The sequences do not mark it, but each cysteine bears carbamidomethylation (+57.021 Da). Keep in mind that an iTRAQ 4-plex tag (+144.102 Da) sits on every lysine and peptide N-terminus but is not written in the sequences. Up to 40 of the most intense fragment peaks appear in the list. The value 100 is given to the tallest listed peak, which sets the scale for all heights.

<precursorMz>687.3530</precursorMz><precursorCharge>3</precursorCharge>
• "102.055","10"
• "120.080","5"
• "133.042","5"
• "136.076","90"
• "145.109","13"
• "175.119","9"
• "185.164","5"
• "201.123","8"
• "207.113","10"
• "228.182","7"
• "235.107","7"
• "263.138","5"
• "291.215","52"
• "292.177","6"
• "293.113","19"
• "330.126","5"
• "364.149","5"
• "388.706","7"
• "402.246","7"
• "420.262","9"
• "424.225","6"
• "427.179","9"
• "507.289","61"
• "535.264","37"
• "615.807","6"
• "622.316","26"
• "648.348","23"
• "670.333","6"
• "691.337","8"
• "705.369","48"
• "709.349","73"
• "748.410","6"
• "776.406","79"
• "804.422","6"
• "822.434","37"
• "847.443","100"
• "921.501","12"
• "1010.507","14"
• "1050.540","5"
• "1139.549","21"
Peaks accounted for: 102.055 Imm-E; 120.080 Imm-F; 136.076 Imm-Y; 145.109 cleaved tag; 201.123 internal LS; 207.113 internal AY-CO; 235.107 internal AY; 291.215 y(1); 292.177 b(1); 293.113 internal YE; 364.149 internal AYE; 402.246 y(2)-H2O; 420.262 y(2); 507.289 y(3); 535.264 b(3); 622.316 y(4); 648.348 b(4); 691.337 y(5)-H2O; 705.369 b(5); 709.349 y(5); 748.410 a(6); 776.406 b(6); 804.422 y(6)-H2O; 822.434 y(6); 847.443 b(7); 921.501 y(7); 1010.507 b(8); 1050.540 y(8); 1139.549 b(9)
Sequences that fit:
- FQDLGAAYEVLSDSEK: 0.99
Modifications: only the fixed ones
Elemental formula: C86[13C]6H142N20[15N]2O31
Precursor mass error: +0.9 ppm
Bonds covered: 14 of 15
Protein: DnaJ homolog subfamily B member 11 (Dnajb11, Q99KV1)
Taxon: Mus musculus
Neutral mass: 2059.037 Da

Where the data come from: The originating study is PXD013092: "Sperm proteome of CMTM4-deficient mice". Material from Mus musculus was analysed. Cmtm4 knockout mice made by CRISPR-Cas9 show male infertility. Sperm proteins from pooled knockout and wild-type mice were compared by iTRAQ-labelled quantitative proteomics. Sample details: material: sperm; itraq mix: Cmtm4 knockout and wild type. The peptides result from digestion with trypsin. The measurements were made on Q Exactive.